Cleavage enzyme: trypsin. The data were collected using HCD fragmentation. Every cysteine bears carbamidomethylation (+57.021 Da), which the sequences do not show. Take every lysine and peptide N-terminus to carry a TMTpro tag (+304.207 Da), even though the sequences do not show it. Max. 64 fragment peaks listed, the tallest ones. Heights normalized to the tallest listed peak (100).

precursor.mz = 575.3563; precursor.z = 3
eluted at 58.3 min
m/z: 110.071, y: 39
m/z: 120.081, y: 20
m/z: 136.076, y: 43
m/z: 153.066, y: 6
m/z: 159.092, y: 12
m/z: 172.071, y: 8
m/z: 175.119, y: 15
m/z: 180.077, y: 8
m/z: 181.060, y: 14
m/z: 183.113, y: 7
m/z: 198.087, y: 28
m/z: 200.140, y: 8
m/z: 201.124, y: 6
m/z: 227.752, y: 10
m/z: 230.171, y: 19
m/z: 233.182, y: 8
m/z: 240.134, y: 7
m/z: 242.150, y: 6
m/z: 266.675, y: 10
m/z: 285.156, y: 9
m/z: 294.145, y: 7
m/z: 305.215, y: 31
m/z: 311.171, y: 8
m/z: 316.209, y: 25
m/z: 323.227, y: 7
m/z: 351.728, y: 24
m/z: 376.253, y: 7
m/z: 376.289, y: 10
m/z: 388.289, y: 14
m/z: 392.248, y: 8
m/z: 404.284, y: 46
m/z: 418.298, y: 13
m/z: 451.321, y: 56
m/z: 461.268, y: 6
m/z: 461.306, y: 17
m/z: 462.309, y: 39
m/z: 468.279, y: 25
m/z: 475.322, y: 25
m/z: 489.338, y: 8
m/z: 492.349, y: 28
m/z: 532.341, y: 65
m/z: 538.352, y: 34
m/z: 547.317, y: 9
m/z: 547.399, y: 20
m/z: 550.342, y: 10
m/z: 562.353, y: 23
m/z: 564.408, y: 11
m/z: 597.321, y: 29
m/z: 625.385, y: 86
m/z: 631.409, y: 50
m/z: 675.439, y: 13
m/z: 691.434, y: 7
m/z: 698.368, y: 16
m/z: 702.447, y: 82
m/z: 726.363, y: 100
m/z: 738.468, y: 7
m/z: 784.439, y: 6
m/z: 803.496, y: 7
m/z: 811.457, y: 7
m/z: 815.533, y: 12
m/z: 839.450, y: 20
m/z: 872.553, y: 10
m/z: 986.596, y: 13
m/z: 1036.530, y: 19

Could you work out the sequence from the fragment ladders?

The 3+ precursor at m/z 575.3563 corresponds to a neutral mass of 1723.047 Da.

Starting from water plus a proton (19.018), the y series reads from the C-terminus:
y1 451.321: +432.303 = K(+304.21)
y2 538.352: +87.031 = S
y3 625.385: +87.033 = S
y4 738.468: +113.083 = L/I
Subtract the last y ion from the whole peptide (MH+): 985.59 = a stretch of undetermined residues

b ions: N-terminus first, starting mass one proton (1.007):
b1 404.284: +403.277 = V with the terminal +304.21
b2 532.341: +128.057 = Q
b3 631.409: +99.068 = V
b4 702.447: +71.038 = A
b5 815.533: +113.086 = L/I
b6 872.553: +57.020 = G
b7 986.596: +114.043 = N

The matched peptide reads VQVALGNISSK and has a calculated mass of 1723.049 Da. Caveat: nothing in these steps tells L from I.

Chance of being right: 99%
Ions assigned:
* 625.385 = y3
* 702.447 = b4
* 532.341 = b2
* 451.321 = y1
* 631.409 = b3
* 404.284 = b1
* 538.352 = y2
* 305.215 = whole tag
* 986.596 = b7
* 815.533 = b5
* 872.553 = b6
* 376.289 = a1
* 285.156 = internal LGN
* 738.468 = y4
* 242.150 = internal ALG